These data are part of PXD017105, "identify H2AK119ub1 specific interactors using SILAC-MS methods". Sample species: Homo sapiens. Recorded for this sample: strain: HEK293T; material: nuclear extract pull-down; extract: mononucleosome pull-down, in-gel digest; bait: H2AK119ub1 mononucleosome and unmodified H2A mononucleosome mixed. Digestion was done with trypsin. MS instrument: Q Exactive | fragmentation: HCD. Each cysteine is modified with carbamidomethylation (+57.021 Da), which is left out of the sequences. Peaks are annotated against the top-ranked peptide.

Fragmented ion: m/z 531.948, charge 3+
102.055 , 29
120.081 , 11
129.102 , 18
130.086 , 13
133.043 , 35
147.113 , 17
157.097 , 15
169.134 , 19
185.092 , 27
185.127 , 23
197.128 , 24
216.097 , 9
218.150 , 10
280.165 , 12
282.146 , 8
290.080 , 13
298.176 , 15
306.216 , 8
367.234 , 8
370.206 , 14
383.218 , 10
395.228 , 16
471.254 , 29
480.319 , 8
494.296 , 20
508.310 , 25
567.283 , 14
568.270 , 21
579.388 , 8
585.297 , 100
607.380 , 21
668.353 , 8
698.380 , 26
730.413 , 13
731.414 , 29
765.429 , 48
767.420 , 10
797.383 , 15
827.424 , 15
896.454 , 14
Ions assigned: [(185.127, "y1 +R(+10)"), (370.206, "y3 +NA"), (471.254, "y4 +T"), (585.297, "y5 +N"), (698.380, "y6 +I"), (827.424, "y7 +E"), (197.128, "b2 +VP"), (494.296, "b5 +PSL"), (607.380, "b6 +L"), (896.454, "b8 +CE"), (567.283, "y5-H2O"), (568.270, "y5-NH3"), (169.134, "a2"), (579.388, "a6"), (157.097, "int(PS-CO)"), (185.092, "int(PS)"), (216.097, "int(NT)"), (280.165, "int(PSL-H2O)"), (282.146, "int(PPS)"), (290.080, "int(CE)"), (298.176, "int(PSL)"), (395.228, "int(PPSL)"), (508.310, "int(PPSLL)"), (102.055, "imm. E"), (133.043, "imm. C(cam)")]
Interpretation: VPPSLLCEINTNAR(+10) (0.99)
Chemical formula: C61[13C]6H114N16[15N]4O22S; Calculated monoisotopic mass: 1592.8220 Da; Matched intensity: 71%; Bonds covered: 9 of 13; Protein match: p21-activated protein kinase-interacting protein 1 (PAK1IP1, Q9NWT1); Position in protein: 282-295; Species: Homo sapiens; Observed mass: 1592.822 Da; Residues whose order the peaks leave open: V1-P2, P3-L5, N12-A13